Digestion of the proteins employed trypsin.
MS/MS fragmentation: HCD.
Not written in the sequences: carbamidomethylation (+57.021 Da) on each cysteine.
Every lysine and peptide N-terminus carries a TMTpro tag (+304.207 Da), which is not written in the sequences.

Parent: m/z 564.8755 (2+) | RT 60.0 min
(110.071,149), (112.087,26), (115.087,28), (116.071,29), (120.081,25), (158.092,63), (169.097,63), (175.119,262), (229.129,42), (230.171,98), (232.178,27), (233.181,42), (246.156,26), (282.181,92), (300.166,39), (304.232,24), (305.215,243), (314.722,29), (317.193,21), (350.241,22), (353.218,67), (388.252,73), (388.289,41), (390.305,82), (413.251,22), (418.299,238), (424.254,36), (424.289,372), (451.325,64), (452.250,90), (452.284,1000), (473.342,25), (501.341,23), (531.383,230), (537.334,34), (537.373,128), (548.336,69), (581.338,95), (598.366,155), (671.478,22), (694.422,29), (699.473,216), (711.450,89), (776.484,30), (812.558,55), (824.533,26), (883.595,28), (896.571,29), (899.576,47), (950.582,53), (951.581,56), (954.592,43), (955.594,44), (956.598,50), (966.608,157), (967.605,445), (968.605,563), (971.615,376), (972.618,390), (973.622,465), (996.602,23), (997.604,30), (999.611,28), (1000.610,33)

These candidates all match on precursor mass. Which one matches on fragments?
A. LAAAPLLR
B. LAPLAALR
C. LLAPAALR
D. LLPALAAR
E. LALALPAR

It's D: LLPALAAR.

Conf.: almost certain
Peak assignments:
m/z 175.119: y1
m/z 246.156: y2
m/z 317.193: y3
m/z 598.366: y6
m/z 711.450: y7
m/z 418.299: b1
m/z 531.383: b2
m/z 699.473: b4
m/z 812.558: b5
m/z 883.595: b6
m/z 158.092: y1-NH3
m/z 229.129: y2-NH3
m/z 300.166: y3-NH3
m/z 413.251: y4-NH3
m/z 581.338: y6-NH3
m/z 694.422: y7-NH3
m/z 390.305: a1
m/z 671.478: a4
m/z 282.181: internal LPA
m/z 353.218: internal PALA
m/z 424.254: internal PALAA
m/z 112.087: immonium R-NH3
m/z 305.215: tag ion